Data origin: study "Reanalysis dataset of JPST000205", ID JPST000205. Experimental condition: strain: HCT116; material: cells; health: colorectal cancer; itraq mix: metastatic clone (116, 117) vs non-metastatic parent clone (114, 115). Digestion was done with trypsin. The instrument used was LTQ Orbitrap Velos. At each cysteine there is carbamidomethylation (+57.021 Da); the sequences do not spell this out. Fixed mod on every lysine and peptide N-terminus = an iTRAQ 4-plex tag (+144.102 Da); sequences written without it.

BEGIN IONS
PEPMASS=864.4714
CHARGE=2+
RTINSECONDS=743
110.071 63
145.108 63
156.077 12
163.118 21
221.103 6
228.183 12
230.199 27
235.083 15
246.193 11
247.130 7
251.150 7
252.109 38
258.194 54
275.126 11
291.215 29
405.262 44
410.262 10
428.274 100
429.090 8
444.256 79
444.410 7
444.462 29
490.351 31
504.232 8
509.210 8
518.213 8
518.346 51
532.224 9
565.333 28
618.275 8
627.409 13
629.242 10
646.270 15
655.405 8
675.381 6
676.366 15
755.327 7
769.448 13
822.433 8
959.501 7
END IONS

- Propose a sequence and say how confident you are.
  LFIHNHEQHHK
P(correct): 99%
Other contenders: none close

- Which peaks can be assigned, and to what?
  y2 (428.274), cleaved tag (145.108), immonium H (110.071), b1 (258.194), b3 (518.346), b2 (405.262), int HN (252.109), a3 (490.351), y1 (291.215), y3 (565.333), a1 (230.199), y4-NH3 (676.366), b5 (769.448), a4 (627.409), int HH (275.126), y2-H2O (410.262), int HEQH (532.224), y5 (822.433), int NHEQ (509.210), b4 (655.405), int HNHE (518.213), int IH (251.150), int HH-CO (247.130), y6 (959.501), y4-H2O (675.381)

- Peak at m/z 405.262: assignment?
  The identity of the m/z 405.262 peak is b2: the first 2 residues (LF), charge 1+.

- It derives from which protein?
  Procollagen-lysine,2-oxoglutarate 5-dioxygenase 1 (PLOD1, Q02809), residues 320 to 330.

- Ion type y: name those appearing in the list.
  y1, y2, y3, y5 and y6.